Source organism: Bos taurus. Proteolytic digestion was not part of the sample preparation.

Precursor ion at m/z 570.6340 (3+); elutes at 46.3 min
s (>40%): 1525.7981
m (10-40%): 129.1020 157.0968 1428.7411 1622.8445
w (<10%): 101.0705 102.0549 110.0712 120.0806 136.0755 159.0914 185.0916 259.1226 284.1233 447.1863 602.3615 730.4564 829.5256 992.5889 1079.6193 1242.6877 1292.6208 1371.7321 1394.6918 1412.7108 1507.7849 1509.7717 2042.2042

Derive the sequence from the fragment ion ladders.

The precursor at m/z 570.6340 with charge 3+ has a neutral mass of 1708.880 Da.

y ladder, starting at 19.018 for water plus a proton, read from the C-terminus:
y(n) 602.3615: +583.3437 = a gap (residues unknown)
y(n) 730.4564: +128.0949 = K
y(n) 829.5256: +99.0692 = V
y(n) 992.5889: +163.0633 = Y
y(n) 1079.6193: +87.0304 = S
y(n) 1242.6877: +163.0684 = Y
y(n) 1371.7321: +129.0444 = E
y(n) 1428.7411: +57.0090 = G
y(n) 1525.7981: +97.0570 = P
y(n) 1622.8445: +97.0464 = P
Mass difference, last y ion to MH+: 87.04 = S

Together the steps give SPPGEYSYVK[583.3437 Da], with each open stretch written as its mass.

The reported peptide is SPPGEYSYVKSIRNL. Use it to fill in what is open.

SIRNL accounts for the 583.3437 gap (calc. 583.344).
Whole peptide: calculated 1708.878 Da, measured 1708.880.

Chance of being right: 99%
What each peak is:
- imm(E), 102.0549
- imm(Y), 136.0755
- a2, 157.0968
- b2, 185.0916
- internal-PGE, 284.1233
- internal-PGEY, 447.1863
- y5, 602.3615
- y6, 730.4564
- y7, 829.5256
- y8, 992.5889
- y9, 1079.6193
- y10, 1242.6877
- y11, 1371.7321
- y12, 1428.7411
- y13-H2O, 1507.7849
- y13, 1525.7981
- y14, 1622.8445